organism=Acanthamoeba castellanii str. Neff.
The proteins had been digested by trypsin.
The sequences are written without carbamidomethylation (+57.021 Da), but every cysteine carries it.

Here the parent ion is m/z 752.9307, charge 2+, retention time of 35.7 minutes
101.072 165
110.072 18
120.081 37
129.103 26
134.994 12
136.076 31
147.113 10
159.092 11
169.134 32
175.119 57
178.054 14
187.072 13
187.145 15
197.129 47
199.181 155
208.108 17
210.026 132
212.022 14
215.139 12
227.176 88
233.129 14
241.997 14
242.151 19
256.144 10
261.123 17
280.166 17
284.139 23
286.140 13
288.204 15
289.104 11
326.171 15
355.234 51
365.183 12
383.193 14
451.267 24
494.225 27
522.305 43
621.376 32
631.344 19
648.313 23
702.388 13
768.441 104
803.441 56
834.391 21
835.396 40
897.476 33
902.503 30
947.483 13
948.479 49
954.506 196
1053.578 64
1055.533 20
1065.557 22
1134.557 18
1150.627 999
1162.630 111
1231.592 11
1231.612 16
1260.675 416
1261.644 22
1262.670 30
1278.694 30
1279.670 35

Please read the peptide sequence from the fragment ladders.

In neutral form, the 2+ precursor at m/z 752.9307 has a mass of 1503.847 Da.

y series, C-terminal residue first, counted from water plus a proton (19.018):
y1 175.119: +156.101 = R
y2 288.204: +113.085 = L/I
y3 451.267: +163.063 = Y
y4 522.305: +71.038 = A
y5 621.376: +99.071 = V
y6 768.441: +147.065 = F
y7 897.476: +129.035 = E
y8 954.506: +57.030 = G
y9 1053.578: +99.072 = V
y10 1150.627: +97.049 = P
y11 1278.694: +128.067 = Q
Beyond the last y ion, up to the whole peptide (MH+): 226.16 = a gap consistent with L/I + L/I

b ions, from the N-terminus, starting at a proton (1.007):
b2 227.176: +226.169 = a gap consistent with L/I + L/I
b3 355.234: +128.058 = Q

Partial sequence: [226.169]QPVGEFVAYLR. Read L as L or I.

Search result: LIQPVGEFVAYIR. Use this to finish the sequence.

- LI: calculated 226.168, observed 226.169
Its calculated mass is 1503.845 Da, and the precursor gives 1503.847.

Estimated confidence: high
Peak identities: [(175.119, "y1"), (288.204, "y2"), (451.267, "y3"), (522.305, "y4"), (621.376, "y5"), (768.441, "y6"), (897.476, "y7"), (954.506, "y8"), (1053.578, "y9"), (1150.627, "y10"), (1278.694, "y11"), (227.176, "b2"), (355.234, "b3"), (1260.675, "y11-H2O"), (199.181, "a2"), (169.134, "int(PV-CO)"), (187.072, "int(GE)"), (197.129, "int(PV)"), (242.151, "int(IQ)"), (286.140, "int(VGE)"), (383.193, "int(PVGE)"), (101.072, "imm. Q"), (120.081, "imm. F"), (136.076, "imm. Y")]